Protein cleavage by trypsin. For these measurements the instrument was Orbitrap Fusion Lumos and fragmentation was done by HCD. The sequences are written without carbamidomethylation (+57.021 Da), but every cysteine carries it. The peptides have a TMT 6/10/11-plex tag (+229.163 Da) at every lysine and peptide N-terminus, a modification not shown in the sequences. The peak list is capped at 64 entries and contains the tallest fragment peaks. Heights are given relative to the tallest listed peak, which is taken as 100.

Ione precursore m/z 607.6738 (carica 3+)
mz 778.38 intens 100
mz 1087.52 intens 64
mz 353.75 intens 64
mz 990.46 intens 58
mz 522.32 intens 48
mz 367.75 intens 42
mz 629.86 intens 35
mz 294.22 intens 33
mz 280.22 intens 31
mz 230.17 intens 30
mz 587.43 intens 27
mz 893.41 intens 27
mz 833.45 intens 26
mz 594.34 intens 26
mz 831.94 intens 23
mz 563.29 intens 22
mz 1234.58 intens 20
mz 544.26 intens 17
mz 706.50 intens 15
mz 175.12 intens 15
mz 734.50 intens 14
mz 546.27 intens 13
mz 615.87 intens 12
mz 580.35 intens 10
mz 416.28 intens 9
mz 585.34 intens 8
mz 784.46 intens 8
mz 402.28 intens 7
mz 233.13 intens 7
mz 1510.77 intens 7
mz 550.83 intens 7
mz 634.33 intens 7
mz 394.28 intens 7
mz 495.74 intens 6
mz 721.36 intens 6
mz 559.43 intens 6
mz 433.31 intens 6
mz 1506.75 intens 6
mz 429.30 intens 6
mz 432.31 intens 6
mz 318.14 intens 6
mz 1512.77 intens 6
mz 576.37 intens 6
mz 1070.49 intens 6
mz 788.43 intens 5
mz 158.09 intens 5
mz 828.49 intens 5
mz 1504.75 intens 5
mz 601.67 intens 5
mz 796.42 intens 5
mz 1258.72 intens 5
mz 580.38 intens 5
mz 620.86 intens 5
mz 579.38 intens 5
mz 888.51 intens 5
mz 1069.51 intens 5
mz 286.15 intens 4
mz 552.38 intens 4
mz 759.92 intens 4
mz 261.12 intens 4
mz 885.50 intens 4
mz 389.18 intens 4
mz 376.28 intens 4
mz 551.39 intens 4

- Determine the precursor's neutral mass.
  Evaluating 3 × (m/z − 1.00728) gives 1820.000 Da.

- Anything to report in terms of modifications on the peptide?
  The answer is no.

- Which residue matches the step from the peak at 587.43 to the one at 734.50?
  The spacing of 147.07 matches phenylalanine (F), whose residue mass is 147.07.

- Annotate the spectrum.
  175.12 y1 +R
563.29 y5
634.33 y6 +A
721.36 y7 +S
778.38 y8 +G
893.41 y9 +D
990.46 y10 +P
495.74 y10²⁺
1087.52 y11 +P
544.26 y11²⁺
1234.58 y12 +F
587.43 b1 +K
294.22 b1²⁺
734.50 b2 +F
367.75 b2²⁺
416.28 b3²⁺ +P
522.32 b5²⁺ +PD
550.83 b6²⁺ +G
594.34 b7²⁺ +S
1258.72 b8 +A
629.86 b8²⁺
759.92 b10²⁺ +PY
788.43 b11²⁺ +G
158.09 y1-NH3
286.15 y3-NH3
546.27 y5-NH3
1069.51 y11-H2O
1070.49 y11-NH3
585.34 b7-H2O²⁺
620.86 b8-H2O²⁺
559.43 a1
706.50 a2
601.67 precursor-H2O³⁺
233.13 internal PY-CO
261.12 internal PY
318.14 internal PYG
389.18 internal APYG
230.17 tag ion

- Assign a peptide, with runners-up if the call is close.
  KFPPDGSAPYGAR
Confidence: 0.99
Could also be: -

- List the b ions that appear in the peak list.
  b1, b2, b3, b5, b6, b7, b8, b10 and b11.

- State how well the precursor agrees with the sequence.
  theoretical_mz=607.6735; error=+0.5 ppm.

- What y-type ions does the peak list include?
  y1, y5, y6, y7, y8, y9, y10, y11 and y12.